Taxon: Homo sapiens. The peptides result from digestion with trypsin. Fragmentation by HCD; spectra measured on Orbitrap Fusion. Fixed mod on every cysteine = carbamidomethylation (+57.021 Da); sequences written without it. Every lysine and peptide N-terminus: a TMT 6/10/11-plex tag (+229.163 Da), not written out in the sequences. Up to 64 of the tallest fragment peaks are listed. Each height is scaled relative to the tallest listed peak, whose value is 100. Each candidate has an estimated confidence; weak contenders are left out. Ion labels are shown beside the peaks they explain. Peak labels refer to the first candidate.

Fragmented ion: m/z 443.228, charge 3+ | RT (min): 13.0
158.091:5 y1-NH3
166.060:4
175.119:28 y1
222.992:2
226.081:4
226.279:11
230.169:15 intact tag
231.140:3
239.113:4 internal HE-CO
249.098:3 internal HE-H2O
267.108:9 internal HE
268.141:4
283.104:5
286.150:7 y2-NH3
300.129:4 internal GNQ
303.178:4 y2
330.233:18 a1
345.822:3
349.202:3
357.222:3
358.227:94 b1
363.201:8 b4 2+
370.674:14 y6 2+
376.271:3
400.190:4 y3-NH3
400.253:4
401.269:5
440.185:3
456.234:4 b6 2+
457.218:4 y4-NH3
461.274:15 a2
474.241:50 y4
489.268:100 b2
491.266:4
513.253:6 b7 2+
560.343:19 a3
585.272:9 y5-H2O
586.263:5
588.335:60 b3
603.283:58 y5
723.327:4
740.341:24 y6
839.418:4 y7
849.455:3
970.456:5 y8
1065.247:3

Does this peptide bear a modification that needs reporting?
None to report.

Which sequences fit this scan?
1. QMVHEGNQR: 99%